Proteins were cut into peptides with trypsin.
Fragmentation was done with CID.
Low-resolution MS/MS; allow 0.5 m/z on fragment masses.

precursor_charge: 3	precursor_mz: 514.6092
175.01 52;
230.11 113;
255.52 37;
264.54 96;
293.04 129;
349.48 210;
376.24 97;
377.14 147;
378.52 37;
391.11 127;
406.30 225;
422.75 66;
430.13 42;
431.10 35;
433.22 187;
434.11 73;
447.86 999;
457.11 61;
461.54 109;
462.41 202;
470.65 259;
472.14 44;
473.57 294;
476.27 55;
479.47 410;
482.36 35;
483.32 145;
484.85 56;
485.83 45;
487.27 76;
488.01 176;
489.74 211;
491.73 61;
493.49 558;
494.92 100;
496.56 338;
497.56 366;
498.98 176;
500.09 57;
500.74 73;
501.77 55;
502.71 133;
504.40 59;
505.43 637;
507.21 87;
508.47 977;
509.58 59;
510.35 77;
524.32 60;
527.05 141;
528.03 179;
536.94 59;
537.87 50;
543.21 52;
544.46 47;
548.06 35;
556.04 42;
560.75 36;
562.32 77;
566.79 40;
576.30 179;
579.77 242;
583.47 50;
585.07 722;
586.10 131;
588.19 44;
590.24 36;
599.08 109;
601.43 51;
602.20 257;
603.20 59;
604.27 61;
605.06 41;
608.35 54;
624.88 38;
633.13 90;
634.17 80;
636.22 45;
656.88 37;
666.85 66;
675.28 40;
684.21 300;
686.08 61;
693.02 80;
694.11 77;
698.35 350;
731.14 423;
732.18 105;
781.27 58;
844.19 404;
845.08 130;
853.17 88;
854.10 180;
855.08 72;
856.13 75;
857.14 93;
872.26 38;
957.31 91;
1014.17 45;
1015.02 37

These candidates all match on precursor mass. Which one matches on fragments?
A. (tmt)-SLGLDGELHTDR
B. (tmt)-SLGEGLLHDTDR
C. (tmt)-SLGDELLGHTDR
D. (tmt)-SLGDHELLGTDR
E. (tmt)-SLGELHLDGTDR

The answer is C, (tmt)-SLGDELLGHTDR.

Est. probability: 0.99
Peak assignments: y(1)+ = 175.01 | y(4)++ = 264.54 | y(5)++ = 293.04 | y(6)++ = 349.48 | y(3)+ = 391.11 | y(7)++ = 406.30 | b(2)+ = 430.13 | y(8)++ = 470.65 | b(7)++ = 479.47 | b(3)+ = 487.27 | prec-H2O+++ = 508.47 | y(4)+ = 528.03 | b(9)++ = 576.30 | y(5)+ = 585.07 | y(5)+ iso1 = 586.10 | b(4)+ = 602.20 | b(4)+ iso1 = 603.20 | b(11)++ = 684.21 | y(6)+ = 698.35 | b(5)+ = 731.14 | b(5)+ iso1 = 732.18 | b(6)+ = 844.19 | b(6)+ iso1 = 845.08 | b(7)+ = 957.31